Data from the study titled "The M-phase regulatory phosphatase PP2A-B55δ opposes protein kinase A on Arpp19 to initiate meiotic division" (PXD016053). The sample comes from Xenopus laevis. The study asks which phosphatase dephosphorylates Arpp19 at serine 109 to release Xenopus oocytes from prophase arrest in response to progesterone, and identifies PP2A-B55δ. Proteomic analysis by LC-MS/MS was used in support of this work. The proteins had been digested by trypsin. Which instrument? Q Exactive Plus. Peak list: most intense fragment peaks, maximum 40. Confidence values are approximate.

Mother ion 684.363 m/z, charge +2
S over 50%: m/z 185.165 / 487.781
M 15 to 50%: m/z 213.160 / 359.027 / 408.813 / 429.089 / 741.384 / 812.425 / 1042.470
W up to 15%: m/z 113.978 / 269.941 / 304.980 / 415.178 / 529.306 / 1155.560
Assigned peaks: 529.306 = y5, 741.384 = y7 +PD, 812.425 = y8 +A, 1042.470 = y10 +DD, 1155.560 = y11 +I, 213.160 = b2 +LV, 185.165 = a2, 415.178 = int IDDA
Interpretation: LVIDDAPDVAPSR 90%
PTMs: none
Formula: C59H98N16O21
Calculated mass: 1366.7092 Da
Bond coverage: 5 of 12
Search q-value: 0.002
Precursor neutral mass: 1366.711 Da
Order not fixed by the main ion series: L1-V2, P7-D8, V9-R13